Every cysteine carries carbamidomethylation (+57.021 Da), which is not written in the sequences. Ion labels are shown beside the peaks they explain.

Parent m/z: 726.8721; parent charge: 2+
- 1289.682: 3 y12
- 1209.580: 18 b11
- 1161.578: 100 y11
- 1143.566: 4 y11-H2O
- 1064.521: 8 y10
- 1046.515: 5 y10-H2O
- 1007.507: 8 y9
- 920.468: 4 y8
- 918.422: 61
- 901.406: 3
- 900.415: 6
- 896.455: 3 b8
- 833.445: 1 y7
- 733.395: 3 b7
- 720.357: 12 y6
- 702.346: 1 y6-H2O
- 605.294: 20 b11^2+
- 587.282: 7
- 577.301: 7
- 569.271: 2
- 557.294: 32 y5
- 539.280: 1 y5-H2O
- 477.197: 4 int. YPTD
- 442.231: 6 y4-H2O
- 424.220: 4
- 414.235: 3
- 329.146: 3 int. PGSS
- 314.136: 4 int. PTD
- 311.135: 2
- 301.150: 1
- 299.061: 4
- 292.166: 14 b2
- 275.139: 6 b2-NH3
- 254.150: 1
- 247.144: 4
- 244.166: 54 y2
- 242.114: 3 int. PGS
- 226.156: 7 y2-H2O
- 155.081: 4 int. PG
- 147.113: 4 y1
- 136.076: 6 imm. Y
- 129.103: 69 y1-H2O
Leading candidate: YKPGSSLYPTDPK
Confidence: 0.99
Next best: none found
Monoisotopic mass: 1451.7296 Da | Mass error: +0.0 ppm | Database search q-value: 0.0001 | Neutral mass: 1451.730 Da | Residues the ladder does not order: P9-D11

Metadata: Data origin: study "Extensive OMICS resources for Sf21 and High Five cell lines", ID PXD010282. Species listed for the study: Spodoptera frugiperda and Trichoplusia ni. Sample conditions: strain: High Five; material: cells; extract: tryptic peptides, high pH reversed-phase prefractionated; method: MaxQuant Andromeda peak list, HCD FTMS. Proteolysis was carried out with trypsin. The peak lists were processed by MaxQuant, which moves fragments of known charge to their 1+ m/z.